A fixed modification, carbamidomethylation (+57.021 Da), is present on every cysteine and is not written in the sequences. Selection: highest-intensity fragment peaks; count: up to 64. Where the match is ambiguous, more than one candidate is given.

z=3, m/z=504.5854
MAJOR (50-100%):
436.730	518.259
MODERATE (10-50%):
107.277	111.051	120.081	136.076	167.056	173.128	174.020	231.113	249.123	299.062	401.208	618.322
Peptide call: EFSLYANVRPCR
ID confidence: fairly high, 90%
Modified residues: only the fixed ones
Calculated monoisotopic mass: 1510.7351 Da
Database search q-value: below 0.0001
From protein: Probable isocitrate dehydrogenase [NAD] subunit alpha, mitochondrial (idha-1, Q93714)
Peaks accounted for: 401.208 is y6^2 | 436.730 is y7^2 | 518.259 is y8^2 | 618.322 is y10^2 | 249.123 is a2 | 120.081 is immonium F | 136.076 is immonium Y

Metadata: The origin of the sample is Caenorhabditis elegans. Sample details: material: whole animals, neuronal proteins labelled by TurboID; genotype: pan-neuronal pkc-1(A160E) gain of function; pan-neuronal TurboID; time: young adult; extract: streptavidin-enriched proteins, total peptides. Digestion protease: trypsin. Recorded with HCD fragmentation (instrument: Q Exactive HF).